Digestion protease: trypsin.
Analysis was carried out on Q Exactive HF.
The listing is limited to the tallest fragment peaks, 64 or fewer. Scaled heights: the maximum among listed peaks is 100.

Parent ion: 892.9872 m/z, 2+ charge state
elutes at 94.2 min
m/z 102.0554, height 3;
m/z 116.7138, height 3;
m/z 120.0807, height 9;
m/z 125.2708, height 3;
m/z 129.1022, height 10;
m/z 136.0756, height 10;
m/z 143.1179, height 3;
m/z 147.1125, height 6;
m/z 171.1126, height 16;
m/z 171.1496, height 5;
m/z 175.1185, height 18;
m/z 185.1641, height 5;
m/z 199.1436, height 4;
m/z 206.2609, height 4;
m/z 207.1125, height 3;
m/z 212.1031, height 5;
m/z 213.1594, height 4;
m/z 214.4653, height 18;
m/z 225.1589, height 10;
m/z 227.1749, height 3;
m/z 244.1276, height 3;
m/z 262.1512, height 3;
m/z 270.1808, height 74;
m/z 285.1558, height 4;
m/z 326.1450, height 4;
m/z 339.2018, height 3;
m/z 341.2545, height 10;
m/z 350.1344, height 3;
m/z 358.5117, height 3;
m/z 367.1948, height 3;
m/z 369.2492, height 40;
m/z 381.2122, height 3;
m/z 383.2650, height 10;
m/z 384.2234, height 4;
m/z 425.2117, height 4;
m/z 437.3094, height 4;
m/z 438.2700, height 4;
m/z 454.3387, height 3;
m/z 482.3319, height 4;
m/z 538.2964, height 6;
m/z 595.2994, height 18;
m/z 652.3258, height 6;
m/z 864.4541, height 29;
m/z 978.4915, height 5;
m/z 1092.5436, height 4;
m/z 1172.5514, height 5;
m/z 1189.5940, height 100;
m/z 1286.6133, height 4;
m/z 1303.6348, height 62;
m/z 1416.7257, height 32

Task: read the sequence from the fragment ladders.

The precursor is at m/z 892.9872, its charge is 2+, and its neutral mass is 1783.960 Da.

The y series is read from the C-terminus and starts from water plus a proton (19.018):
y1 175.1185: +156.1007 = R
y2 262.1512: +87.0327 = S
y3 425.2117: +163.0605 = Y
y4 538.2964: +113.0847 = L/I
y(n) 864.4541: +326.1577 = an unassigned stretch
y(n) 978.4915: +114.0374 = N
y(n) 1092.5436: +114.0521 = N
y(n) 1189.5940: +97.0504 = P
y(n) 1303.6348: +114.0408 = N
y(n) 1416.7257: +113.0909 = L/I
Mass difference, last y ion to MH+: 368.24 = an unassigned stretch

Stepping through the b ions from the N-terminus, beginning from a proton (1.007):
b2 171.1126: +170.1053 = possibly A + V, or G + L/I
b3 270.1808: +99.0682 = V
b4 369.2492: +99.0684 = V
b5 482.3319: +113.0827 = L/I

From these steps alone: [gap 170.1053]VVLNPNN[gap 326.1577]LYSR. L stands for leucine or isoleucine, which have the same mass.

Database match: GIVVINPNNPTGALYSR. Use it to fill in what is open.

170.1053 Da is GI, whose residues add up to 170.106.
326.1577 Da is PTGA, whose residues add up to 326.159.
Its calculated mass is 1783.958 Da, and the precursor gives 1783.960.

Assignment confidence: firm
Fragment assignments:
175.12: y1
262.15: y2
425.21: y3
538.30: y4
864.45: y8
978.49: y9
1092.54: y10
1189.59: y11
595.30: y11++
1303.63: y12
652.33: y12++
1416.73: y13
171.11: b2
270.18: b3
369.25: b4
482.33: b5
1286.61: y12-NH3
143.12: a2
341.25: a4
454.34: a5
171.15: int(VV-CO)
185.16: int(IV-CO)
199.14: int(VV)
212.10: int(NP)
213.16: int(IV)
326.15: int(NPN)
136.08: imm Y